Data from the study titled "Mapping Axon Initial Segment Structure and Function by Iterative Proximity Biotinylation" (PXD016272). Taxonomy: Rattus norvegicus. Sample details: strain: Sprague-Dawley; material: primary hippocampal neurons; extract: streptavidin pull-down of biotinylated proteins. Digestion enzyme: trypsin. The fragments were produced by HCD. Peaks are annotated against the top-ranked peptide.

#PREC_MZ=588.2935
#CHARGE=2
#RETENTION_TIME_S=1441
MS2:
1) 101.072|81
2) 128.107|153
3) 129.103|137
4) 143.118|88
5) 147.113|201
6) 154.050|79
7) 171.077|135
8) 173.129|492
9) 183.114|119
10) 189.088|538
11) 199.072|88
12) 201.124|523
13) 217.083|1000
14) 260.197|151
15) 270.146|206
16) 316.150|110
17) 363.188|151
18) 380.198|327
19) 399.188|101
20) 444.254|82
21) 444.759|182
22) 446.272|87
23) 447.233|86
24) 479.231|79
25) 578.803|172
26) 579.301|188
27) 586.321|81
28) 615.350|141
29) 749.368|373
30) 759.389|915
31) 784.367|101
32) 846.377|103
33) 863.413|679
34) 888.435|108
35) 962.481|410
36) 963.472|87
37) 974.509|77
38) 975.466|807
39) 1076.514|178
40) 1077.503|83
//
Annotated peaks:
y1 +K	147.113
y3 +SE	363.188
y7	759.389
y7^2	380.198
y8 +E	888.435
y9 +S	975.466
y10 +T	1076.514
b2 +VT	201.124
y1-H2O	129.103
y9-H2O^2	479.231
b2-H2O	183.114
b3-H2O	270.146
b4-H2O	399.188
a2	173.129
int TS-H2O	171.077
int TS	189.088
int SE-H2O	199.072
int SE	217.083
int VSE	316.150
Assignment: VTSEPEAVSEK (99%)
Theoretical neutral mass: 1174.5717 Da; Precursor mass error: +0.6 ppm; Matched intensity: 64%; Bonds covered: 6 of 10; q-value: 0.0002; From protein: Microtubule-associated protein 2 (Map2, P15146); Location: 520-530; Protein's organism: Rattus norvegicus